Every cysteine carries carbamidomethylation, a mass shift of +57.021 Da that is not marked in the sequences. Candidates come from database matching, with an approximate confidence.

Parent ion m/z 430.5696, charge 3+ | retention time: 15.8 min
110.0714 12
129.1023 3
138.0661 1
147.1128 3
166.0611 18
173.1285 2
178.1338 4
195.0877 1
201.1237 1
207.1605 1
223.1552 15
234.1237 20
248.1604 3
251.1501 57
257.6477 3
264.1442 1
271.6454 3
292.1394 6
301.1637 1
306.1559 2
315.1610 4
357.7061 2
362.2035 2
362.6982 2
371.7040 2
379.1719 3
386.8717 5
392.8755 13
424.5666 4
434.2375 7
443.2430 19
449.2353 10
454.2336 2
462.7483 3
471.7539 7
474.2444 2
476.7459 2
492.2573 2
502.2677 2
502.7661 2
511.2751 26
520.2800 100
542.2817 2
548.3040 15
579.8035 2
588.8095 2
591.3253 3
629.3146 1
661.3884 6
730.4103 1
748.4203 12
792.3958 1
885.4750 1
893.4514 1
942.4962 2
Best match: LHPGHSLVSNTK 99%
Modified residues: none | Molecular formula: C56H92N18O17 | Precursor mass error: -1.4 ppm | Share of listed intensity explained: 84% | Backbone bonds with an ion: 11 of 11
Ions assigned:
| m/z | ion |
|---|---|
| 520.2800 | y10^2 |
| 251.1501 | b2 |
| 511.2751 | y10-H2O^2 |
| 443.2430 | y8^2 |
| 548.3040 | y5 |
| 223.1552 | a2 |
| 392.8755 | y11^3 |
| 110.0714 | imm H |
| 748.4203 | y7 |
| 449.2353 | y4 |
| 434.2375 | y8-H2O^2 |
| 471.7539 | y9^2 |
| 661.3884 | y6 |
| 292.1394 | int HPG |
| 315.1610 | b6^2 |
| 424.5666 | p-H2O^3 |
| 271.6454 | b5^2 |
| 379.1719 | int PGHS |
| 591.3253 | int PGHSLV |
| 248.1604 | y2 |
| 147.1128 | y1 |
| 129.1023 | y1-H2O |
| 462.7483 | y9-H2O^2 |
| 579.8035 | y11-H2O^2 |
| 492.2573 | int PGHSL |
| 306.1559 | b6-H2O^2 |
| 588.8095 | y11^2 |
| 542.2817 | b5 |
| 173.1285 | int SL-CO |
| 942.4962 | y9 |
| 362.6982 | b7-H2O^2 |
| 362.2035 | y3 |
| 371.7040 | b7^2 |
| 885.4750 | y8 |
| 730.4103 | y7-H2O |
| 629.3146 | b6 |
| 201.1237 | int SL |
| 195.0877 | int GH |

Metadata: Tandem mass spectra were obtained by HCD. Material: synthetic peptides.